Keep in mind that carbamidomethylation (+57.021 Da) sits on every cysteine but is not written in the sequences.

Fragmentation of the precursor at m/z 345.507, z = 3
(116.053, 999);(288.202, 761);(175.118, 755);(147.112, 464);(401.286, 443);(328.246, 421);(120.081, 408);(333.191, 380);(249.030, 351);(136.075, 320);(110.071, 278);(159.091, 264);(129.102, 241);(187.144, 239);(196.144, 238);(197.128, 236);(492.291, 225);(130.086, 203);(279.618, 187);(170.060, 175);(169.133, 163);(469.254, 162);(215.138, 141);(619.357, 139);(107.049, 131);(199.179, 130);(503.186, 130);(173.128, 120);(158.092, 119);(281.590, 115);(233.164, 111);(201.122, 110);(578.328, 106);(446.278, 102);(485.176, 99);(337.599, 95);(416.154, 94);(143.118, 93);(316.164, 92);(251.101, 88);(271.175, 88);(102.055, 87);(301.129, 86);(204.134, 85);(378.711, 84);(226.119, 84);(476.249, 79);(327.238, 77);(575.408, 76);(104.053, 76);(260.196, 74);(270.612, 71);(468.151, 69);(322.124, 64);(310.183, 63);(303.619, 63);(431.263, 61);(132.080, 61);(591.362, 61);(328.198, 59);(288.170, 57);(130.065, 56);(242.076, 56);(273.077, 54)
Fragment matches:
175.118  y1
288.202  y2
401.286  y3
619.357  y5
310.183  y5++
378.711  y6++
416.154  b3
503.186  b4
158.092  y1-NH3
271.175  y2-NH3
485.176  b4-H2O
251.101  a2
104.053  imm(M)
110.071  imm(H)
136.075  imm(Y)
Proposed peptide: DYHSMLLR, 0.99
Molecular formula: C45H71N13O13S | Theoretical neutral mass: 1033.5015 Da | Explained intensity: 30% | Bonds covered: 6 of 7 | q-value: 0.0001 | Precursor neutral mass: 1033.499 Da

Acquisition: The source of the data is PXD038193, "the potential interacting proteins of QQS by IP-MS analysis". The sample material stems from Arabidopsis thaliana. Conditions of this sample: material: anthers; time: flower stage 12-15; genotype: wild type; extract: anti-FLAG immunoprecipitation. The enzyme used for digestion was trypsin. Setup: LTQ, HCD.